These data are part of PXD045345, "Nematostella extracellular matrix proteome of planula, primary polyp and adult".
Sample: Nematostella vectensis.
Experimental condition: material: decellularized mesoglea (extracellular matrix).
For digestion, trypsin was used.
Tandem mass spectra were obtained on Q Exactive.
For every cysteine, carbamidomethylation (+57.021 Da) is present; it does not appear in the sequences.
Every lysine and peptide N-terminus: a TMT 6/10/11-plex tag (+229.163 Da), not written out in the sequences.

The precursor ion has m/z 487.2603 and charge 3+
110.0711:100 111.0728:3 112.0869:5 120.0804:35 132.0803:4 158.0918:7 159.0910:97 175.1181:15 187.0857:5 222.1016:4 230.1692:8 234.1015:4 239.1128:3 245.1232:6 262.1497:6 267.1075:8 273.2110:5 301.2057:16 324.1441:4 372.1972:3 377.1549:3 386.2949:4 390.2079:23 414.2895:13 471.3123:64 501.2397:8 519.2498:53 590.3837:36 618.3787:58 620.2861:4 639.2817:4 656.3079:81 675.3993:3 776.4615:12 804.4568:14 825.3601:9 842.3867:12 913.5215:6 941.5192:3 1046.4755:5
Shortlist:
1. AIGFWHEQSR | leaning, 70%
2. ALGFWHEQSR | doubtful, 30%
Leucine and isoleucine cannot be told apart here.
Labelled peaks (first sequence):
110.0711 100 imm H
111.0728 3 imm H isotope
112.0869 5 imm R-NH3
120.0804 35 imm F
132.0803 4 n/a
158.0918 7 y1-NH3
159.0910 97 imm W
175.1181 15 y1
187.0857 5 n/a
222.1016 4 n/a
230.1692 8 intact tag
234.1015 4 n/a
239.1128 3 int HE-CO
245.1232 6 y2-NH3
262.1497 6 y2
267.1075 8 int HE
273.2110 5 a1
301.2057 16 b1
324.1441 4 int WH
372.1972 3 y3-H2O
377.1549 3 n/a
386.2949 4 a2
390.2079 23 y3
414.2895 13 b2
471.3123 64 b3
501.2397 8 y4-H2O
519.2498 53 y4
590.3837 36 a4
618.3787 58 b4
620.2861 4 n/a
639.2817 4 y5-NH3
656.3079 81 y5
675.3993 3 n/a
776.4615 12 a5
804.4568 14 b5
825.3601 9 y6-NH3
842.3867 12 y6
913.5215 6 a6
941.5192 3 b6
1046.4755 5 y8